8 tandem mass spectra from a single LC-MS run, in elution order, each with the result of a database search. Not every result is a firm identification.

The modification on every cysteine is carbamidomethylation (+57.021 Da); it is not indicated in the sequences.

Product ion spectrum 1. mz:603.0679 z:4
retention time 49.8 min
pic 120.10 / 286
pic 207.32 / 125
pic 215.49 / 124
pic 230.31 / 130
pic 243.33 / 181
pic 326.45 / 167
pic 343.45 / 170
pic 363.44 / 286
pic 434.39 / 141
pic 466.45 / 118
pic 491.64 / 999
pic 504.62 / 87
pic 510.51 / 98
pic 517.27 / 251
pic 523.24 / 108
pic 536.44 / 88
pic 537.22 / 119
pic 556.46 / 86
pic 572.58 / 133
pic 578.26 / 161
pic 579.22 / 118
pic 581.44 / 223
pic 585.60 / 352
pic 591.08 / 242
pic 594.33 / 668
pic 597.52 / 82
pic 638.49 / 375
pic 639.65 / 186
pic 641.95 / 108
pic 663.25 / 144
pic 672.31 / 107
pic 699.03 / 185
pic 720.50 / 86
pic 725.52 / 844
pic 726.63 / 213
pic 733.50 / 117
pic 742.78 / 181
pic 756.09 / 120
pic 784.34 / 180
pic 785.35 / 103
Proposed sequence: LEPHKPQQIPIDSTVSFGASTR as its M+1 isotope (prob. 45%) or LEPHKPQQ[Deamidated]IPIDSTVSFGASTR (prob. 20%) or LEPHKPQ[Deamidated]QIPIDSTVSFGASTR (prob. 20%)
Taxon: Mus musculus
Labelled peaks (top candidate): {"F immonium": 120.10, "b2": 243.33, "y3 or y7^2+": 363.44, "y4": 434.39, "y5": 491.64, "b9^2+": 536.44, "y6": 638.49, "y6 isotope": 639.65, "b12^2+": 699.03, "y7": 725.52, "y7 isotope": 726.63, "b13^2+": 742.78}

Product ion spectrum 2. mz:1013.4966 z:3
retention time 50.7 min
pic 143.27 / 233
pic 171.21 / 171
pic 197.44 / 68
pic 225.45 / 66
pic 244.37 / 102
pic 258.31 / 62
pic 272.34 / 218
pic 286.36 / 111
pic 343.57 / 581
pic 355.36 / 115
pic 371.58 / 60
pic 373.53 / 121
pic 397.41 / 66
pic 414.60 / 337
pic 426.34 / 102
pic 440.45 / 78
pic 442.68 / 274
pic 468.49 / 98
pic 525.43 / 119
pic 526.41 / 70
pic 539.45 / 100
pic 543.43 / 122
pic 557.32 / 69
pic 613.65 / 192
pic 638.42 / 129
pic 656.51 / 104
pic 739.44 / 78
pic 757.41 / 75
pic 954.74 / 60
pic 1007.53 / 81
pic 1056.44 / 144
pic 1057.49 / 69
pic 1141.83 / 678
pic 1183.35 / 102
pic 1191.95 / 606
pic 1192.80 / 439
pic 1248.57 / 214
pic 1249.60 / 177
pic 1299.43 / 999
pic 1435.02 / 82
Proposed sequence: AVDGVTLTGIN[Deamidated]QTGDQSGQNKPGSVSSYEK (prob. 20%) or AVDGVTLTGINQTGDQSGQN[Deamidated]KPGSVSSYEK (prob. 20%) or AVDGVTLTGINQ[Deamidated]TGDQSGQNKPGSVSSYEK (prob. 10%) or AVDGVTLTGINQTGDQSGQ[Deamidated]NKPGSVSSYEK (prob. 10%)
Same sequence; the site is what is uncertain.
Labelled peaks (top candidate): {"a2": 143.27, "b2": 171.21, "b6^2+": 272.34, "b3": 286.36, "b4": 343.57, "b6-H2O": 525.43, "b6": 543.43, "y5": 613.65, "b7-H2O": 638.42, "b7": 656.51, "b8-H2O": 739.44, "b8": 757.41, "y20^2+": 1056.44, "y22^2+": 1141.83, "y23-H2O^2+": 1183.35, "y23^2+": 1191.95, "b26-H2O^2+ or y24^2+": 1248.57, "y25^2+": 1299.43, "y28^2+": 1435.02}

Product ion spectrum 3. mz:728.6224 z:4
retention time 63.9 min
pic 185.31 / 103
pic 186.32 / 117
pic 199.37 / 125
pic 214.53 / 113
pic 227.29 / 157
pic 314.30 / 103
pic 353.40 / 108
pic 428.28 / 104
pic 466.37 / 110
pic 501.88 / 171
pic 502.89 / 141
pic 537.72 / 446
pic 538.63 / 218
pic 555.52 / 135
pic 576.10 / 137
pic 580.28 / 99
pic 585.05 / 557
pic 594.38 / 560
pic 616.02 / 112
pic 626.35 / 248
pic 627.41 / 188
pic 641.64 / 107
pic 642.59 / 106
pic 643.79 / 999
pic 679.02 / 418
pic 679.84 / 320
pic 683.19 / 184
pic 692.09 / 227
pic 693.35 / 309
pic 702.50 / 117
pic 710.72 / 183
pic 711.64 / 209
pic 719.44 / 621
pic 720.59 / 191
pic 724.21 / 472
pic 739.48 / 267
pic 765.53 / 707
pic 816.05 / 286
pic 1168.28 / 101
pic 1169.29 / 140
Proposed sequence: no reliable match

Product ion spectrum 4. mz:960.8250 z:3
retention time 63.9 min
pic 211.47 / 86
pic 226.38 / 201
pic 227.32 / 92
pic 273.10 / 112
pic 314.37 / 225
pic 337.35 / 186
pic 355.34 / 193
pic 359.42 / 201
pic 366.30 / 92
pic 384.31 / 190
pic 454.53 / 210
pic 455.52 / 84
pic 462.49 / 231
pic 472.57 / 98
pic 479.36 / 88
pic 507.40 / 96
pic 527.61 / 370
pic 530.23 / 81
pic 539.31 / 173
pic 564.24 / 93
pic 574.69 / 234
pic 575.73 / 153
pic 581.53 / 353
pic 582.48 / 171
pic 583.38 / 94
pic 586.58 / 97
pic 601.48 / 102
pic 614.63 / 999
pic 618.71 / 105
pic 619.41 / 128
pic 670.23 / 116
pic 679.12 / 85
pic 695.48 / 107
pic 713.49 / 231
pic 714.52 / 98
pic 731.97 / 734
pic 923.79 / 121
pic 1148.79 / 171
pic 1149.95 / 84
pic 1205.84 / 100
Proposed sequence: GLTTVFSGSGQPASQPESPQPLVSPAPSR as its M+1 isotope (prob. 85%)
Labelled peaks: {"b4-H2O": 355.34, "y3": 359.42, "b5-H2O or b10^2+": 454.53, "y9^2+": 462.49, "b5": 472.57, "y5": 527.61, "b6-H2O": 601.48, "y6": 614.63, "y12^2+": 618.71, "b6": 619.41, "y7-H2O": 695.48, "y7": 713.49, "y7 isotope": 714.52, "y9": 923.79, "y11": 1148.79, "y11 isotope": 1149.95}

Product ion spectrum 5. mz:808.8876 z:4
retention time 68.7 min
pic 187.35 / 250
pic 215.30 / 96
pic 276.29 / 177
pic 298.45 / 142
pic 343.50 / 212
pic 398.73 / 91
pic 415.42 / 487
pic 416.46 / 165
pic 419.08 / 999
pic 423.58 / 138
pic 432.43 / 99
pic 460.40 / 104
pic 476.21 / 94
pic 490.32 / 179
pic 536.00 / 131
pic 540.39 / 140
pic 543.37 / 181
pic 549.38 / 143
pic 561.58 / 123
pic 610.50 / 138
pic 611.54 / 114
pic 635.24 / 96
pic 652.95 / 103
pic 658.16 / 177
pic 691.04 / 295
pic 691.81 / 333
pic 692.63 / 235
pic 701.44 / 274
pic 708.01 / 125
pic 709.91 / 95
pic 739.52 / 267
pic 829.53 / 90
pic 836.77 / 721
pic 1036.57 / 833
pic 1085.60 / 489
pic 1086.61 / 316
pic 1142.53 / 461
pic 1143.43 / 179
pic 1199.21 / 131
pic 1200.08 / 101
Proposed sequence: DCFIVYQ[Deamidated]GHHGDVGAPMADVILPGAAYTEK (prob. 50%) or DCFIVYQGHHGDVGAPMADVILPGAAYTEK as its M+1 isotope (prob. 35%)
A deamidated peptide is hard to tell from a heavier isotope of the unmodified one.
Taxon: Mus musculus
Labelled peaks (top candidate): {"y2 or b2": 276.29, "y8^2+": 419.08, "y4": 540.39, "b9^2+": 561.58, "y7": 739.52, "b15^2+": 829.53, "y8": 836.77, "b19^2+": 1036.57, "b21^2+": 1142.53, "b22^2+": 1199.21}

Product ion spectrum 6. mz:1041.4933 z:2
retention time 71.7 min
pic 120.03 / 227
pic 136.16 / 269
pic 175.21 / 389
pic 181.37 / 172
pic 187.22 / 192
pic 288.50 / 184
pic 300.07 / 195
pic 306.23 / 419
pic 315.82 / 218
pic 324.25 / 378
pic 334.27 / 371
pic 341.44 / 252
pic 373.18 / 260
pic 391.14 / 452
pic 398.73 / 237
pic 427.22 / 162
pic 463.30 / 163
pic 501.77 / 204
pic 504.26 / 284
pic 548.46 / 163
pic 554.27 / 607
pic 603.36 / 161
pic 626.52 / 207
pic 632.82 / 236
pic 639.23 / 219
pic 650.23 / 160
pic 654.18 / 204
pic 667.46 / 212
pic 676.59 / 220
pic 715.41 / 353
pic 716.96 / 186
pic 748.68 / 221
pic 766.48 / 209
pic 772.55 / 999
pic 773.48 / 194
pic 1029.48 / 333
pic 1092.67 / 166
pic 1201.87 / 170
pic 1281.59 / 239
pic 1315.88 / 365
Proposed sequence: YCDDIVNTAAWGGQLELR as its M+1 isotope (prob. 99%)
Taxon: Mus musculus
Labelled peaks: {"y1": 175.21, "y2": 288.50, "b2-H2O": 306.23, "b2": 324.25, "b4": 554.27, "a5": 639.23, "b5": 667.46, "y6": 715.41, "b6": 766.48, "y7": 772.55, "y7 isotope": 773.48, "y9": 1029.48, "y11": 1201.87, "a11": 1281.59, "y12": 1315.88}

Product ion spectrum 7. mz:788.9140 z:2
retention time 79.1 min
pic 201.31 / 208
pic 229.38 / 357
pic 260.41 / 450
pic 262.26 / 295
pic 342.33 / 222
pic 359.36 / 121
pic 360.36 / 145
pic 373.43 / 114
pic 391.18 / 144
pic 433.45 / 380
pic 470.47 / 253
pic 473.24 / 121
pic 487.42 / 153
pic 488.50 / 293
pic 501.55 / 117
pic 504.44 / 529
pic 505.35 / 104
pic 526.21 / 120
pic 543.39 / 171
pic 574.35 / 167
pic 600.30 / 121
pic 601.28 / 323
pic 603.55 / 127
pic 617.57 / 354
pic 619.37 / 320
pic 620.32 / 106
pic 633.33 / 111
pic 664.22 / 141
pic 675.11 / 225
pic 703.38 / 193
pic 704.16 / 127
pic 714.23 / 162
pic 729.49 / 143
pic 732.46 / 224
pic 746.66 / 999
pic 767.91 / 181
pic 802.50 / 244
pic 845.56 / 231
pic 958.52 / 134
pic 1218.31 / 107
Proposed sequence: EVMQMLVELAK[Carbamyl]SR (prob. 90%)
Labelled peaks: {"a2": 201.31, "b2": 229.38, "y2": 262.26, "b3-H2O": 342.33, "b3": 360.36, "y3": 433.45, "b4-H2O": 470.47, "y4-NH3": 487.42, "b4": 488.50, "y4": 504.44, "y4 isotope": 505.35, "b5-H2O": 601.28, "y5": 617.57, "b5": 619.37, "b5 isotope": 620.32, "y11^2+": 675.11, "y6-NH3": 729.49, "b6": 732.46, "y6": 746.66, "y7": 845.56, "y8": 958.52}

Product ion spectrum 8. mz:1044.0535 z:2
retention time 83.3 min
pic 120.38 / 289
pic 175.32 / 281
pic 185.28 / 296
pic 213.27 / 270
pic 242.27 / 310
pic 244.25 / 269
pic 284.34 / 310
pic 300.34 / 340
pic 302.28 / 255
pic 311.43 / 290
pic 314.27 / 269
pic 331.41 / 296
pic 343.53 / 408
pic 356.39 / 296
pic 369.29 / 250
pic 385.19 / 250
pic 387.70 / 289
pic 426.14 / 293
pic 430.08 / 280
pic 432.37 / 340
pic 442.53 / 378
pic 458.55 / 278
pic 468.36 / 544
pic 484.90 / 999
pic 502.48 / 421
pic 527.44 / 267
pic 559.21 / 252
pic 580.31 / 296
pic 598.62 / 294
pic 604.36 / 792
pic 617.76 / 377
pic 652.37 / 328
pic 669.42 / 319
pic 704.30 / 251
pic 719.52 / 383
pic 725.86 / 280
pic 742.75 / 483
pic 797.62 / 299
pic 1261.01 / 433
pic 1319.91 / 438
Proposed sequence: AIEK[Carbamyl]LAVEALSSLDGDLSGR (prob. 90%)
Taxon: Mus musculus
Labelled peaks: {"y1": 175.32, "b2": 185.28, "y3-NH3": 302.28, "b3": 314.27, "y4": 432.37, "b4-NH3": 468.36, "b5-H2O": 580.31, "b5": 598.62, "y6": 604.36, "b6-NH3": 652.37, "b6": 669.42, "y7": 719.52, "b14^2+": 742.75, "y13": 1319.91}

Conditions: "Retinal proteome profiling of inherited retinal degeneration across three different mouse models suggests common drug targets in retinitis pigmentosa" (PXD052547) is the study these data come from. The origin of the sample is Mus musculus. The study profiles the retinal proteome of three inherited retinal degeneration mouse models (rd10, RhoP23H/WT and Rpe65 knockout) against age- and sex-matched wild-type mice to find shared disease pathways and drug targets in retinitis pigmentosa. Cohorts were raised at two institutions and measured in three facilities with data-dependent or data-independent acquisition. The runs here are P23H heterozygous retinas from one data-dependent acquisition cohort. Conditions of this sample: material: retina; genotype: RhoP23H/WT heterozygous; health: retinitis pigmentosa model (autosomal dominant). Digestion of the proteins employed trypsin. Spectra were recorded on Orbitrap Fusion Lumos using HCD fragmentation. Fragments were measured at unit resolution, so match them within 0.5 m/z.